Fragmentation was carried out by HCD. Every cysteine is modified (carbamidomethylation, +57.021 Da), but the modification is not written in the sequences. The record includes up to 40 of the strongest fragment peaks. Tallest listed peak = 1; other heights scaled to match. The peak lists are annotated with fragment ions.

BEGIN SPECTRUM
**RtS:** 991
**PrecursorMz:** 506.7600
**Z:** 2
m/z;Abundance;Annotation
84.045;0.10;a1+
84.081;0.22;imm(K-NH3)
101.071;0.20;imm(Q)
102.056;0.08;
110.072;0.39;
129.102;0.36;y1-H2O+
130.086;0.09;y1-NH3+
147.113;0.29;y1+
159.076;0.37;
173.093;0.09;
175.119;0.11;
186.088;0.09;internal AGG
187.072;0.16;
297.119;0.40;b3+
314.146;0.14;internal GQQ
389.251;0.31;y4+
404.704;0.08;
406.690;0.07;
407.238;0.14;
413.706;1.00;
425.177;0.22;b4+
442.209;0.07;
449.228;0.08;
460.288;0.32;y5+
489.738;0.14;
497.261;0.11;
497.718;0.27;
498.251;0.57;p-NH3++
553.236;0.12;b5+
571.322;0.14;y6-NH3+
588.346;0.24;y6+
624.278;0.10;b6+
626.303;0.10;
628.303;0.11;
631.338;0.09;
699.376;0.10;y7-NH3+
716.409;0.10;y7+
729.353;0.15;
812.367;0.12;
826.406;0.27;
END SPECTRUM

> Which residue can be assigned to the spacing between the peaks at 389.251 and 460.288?
The residue matching the gap of 71.037 is alanine (A), residue mass 71.037.

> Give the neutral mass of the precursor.
The m/z less the proton mass (1.00728), all multiplied by 2, is 1011.505 Da.

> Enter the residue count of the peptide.
10 amino acid residues.

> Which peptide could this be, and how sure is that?
1. (-17.03)-QGQQQAGGKK	0.90

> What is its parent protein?
Heterogeneous nuclear ribonucleoprotein U (HNRNPU, Q00839), residues 205 to 214.